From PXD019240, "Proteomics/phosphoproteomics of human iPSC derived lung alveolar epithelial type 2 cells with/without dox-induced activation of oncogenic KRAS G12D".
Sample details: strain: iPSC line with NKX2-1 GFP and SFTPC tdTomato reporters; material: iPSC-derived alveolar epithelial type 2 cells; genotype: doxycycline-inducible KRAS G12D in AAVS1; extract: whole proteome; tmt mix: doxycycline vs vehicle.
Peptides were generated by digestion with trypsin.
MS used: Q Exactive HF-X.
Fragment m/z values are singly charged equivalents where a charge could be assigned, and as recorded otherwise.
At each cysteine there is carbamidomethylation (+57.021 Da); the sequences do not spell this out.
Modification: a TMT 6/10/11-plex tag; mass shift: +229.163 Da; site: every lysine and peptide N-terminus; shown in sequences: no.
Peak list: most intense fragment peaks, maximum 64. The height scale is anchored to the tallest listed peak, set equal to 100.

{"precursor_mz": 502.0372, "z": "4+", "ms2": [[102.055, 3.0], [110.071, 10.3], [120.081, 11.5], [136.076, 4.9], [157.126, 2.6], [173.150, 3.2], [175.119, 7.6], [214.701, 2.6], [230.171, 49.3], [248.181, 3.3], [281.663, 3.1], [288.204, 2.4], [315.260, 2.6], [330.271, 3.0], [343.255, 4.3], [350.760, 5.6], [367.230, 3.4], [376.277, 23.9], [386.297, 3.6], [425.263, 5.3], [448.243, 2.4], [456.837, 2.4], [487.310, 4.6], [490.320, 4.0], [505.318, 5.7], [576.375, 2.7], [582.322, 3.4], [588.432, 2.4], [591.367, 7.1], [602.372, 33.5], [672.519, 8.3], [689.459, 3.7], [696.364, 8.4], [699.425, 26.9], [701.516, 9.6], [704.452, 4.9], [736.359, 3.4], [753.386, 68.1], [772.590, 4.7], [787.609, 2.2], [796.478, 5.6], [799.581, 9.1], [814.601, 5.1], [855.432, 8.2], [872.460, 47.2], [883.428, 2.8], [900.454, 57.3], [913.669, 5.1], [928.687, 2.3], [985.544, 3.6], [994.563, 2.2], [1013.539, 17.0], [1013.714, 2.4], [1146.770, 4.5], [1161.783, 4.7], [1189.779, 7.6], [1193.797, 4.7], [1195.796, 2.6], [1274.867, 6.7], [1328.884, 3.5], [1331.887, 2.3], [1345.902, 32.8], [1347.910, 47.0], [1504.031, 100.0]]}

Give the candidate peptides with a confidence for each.
HSQNGFIVPPPPEK (confidence 0.99)

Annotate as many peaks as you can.
102.055	imm. E
110.071	imm. H
120.081	imm. F
230.171	whole tag
367.230	b(1)
376.277	y(1)
487.310	y(2)-H2O
505.318	y(2)
582.322	b(3)
602.372	y(3)
696.364	b(4)
699.425	y(4)
736.359	b(5)-NH3
753.386	b(5)
796.478	y(5)
872.460	a(6)
883.428	b(6)-NH3
900.454	b(6)
985.544	a(7)
1013.539	b(7)

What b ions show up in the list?
b1, b3, b4, b5, b6 and b7.

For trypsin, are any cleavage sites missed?
Count: 0.

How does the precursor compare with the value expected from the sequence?
That is an error of -0.1 ppm, since the calculated m/z is 502.0372.